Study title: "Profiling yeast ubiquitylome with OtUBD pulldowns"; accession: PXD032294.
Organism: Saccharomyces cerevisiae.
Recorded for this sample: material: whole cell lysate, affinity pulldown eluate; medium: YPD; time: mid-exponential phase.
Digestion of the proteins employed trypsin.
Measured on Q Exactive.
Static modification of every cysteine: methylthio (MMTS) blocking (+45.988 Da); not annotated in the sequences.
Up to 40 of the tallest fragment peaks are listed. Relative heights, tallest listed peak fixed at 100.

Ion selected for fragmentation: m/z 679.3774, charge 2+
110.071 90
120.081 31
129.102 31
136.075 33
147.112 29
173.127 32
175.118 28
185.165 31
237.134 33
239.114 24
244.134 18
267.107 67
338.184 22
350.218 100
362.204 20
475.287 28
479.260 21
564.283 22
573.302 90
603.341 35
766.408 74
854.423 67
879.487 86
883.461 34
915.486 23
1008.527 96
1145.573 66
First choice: IVHELYGALNTK
Estimated confidence: 0.99
Modifications: none | Calculated mass: 1356.7402 Da | Explained intensity: 80% | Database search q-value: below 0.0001 | Order taken from the database: I1-V2, G7-A8, N10-T11
Peak assignments:
- 110.071: immonium H
- 129.102: y1-H2O
- 136.075: immonium Y
- 147.112: y1
- 185.165: a2
- 237.134: int(VH)
- 239.114: int(HE-CO)
- 267.107: int(HE)
- 350.218: b3
- 362.204: y3
- 475.287: y4
- 479.260: b4
- 573.302: y10++
- 603.341: y6
- 766.408: y7
- 879.487: y8
- 883.461: b8
- 1008.527: y9
- 1145.573: y10